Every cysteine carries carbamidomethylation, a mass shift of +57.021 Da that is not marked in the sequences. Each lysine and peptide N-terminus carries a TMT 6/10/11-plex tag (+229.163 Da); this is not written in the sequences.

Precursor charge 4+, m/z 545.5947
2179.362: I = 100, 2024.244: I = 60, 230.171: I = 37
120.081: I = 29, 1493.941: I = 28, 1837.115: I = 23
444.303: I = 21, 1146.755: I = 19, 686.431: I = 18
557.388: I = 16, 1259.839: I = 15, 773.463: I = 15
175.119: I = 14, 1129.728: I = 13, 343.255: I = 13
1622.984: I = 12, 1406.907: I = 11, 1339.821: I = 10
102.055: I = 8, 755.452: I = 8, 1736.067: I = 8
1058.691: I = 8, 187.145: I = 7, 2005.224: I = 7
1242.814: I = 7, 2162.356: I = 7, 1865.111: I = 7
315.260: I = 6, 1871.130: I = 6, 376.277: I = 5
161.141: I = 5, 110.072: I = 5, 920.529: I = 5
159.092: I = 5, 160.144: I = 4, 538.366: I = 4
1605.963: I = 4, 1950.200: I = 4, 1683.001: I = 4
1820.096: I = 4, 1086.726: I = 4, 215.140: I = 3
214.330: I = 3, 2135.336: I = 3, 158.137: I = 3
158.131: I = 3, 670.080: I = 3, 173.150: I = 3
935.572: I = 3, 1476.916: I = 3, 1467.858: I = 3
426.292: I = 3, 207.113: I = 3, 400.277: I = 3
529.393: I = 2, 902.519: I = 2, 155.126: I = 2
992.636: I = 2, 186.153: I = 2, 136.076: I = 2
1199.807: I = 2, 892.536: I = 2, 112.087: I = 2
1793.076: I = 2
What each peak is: 175.12 [y1] | 538.37 [y4^2+] | 1146.76 [y5] | 1259.84 [y6] | 1406.91 [y7] | 1493.94 [y8] | 1622.98 [y9] | 1736.07 [y10] | 1837.12 [y11] | 343.26 [b1] | 444.30 [b2] | 557.39 [b3] | 686.43 [b4] | 773.46 [b5] | 920.53 [b6] | 1058.69 [y4-NH3] | 1129.73 [y5-NH3] | 1242.81 [y6-NH3] | 1476.92 [y8-NH3] | 1605.96 [y9-NH3] | 1820.10 [y11-NH3] | 426.29 [b2-H2O] | 755.45 [b5-H2O] | 902.52 [b6-H2O] | 315.26 [a1] | 529.39 [a3] | 892.54 [a6] | 2179.36 [precursor] | 187.15 [internal-TL-CO] | 215.14 [internal-TL] | 102.06 [immonium E] | 112.09 [immonium R-NH3] | 120.08 [immonium F] | 159.09 [immonium W] | 230.17 [tag ion]
Peptide call: ITLESFLAWKKR (99%)
Monoisotopic mass: 2178.3497 Da
Error: -0.0 ppm
Bond coverage: 9 of 11
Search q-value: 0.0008
Protein match: Zinc finger CCCH domain-containing protein 15 (ZC3H15, Q8WU90)
Protein positions: 250-261
Residues the ladder does not order: W9-K11

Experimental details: The biological source of the sample is Homo sapiens. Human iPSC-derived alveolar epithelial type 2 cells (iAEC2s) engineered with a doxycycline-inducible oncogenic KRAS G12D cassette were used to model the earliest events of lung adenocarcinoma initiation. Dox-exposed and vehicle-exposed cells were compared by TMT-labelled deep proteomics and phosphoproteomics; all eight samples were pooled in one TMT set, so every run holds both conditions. Sample details: strain: iPSC line with NKX2-1 GFP and SFTPC tdTomato reporters; material: iPSC-derived alveolar epithelial type 2 cells; genotype: doxycycline-inducible KRAS G12D in AAVS1; extract: whole proteome; tmt mix: doxycycline vs vehicle. For digestion, trypsin was used. Acquisition was done on Q Exactive HF-X. Charge deconvolution was applied to those fragments whose charge was readable.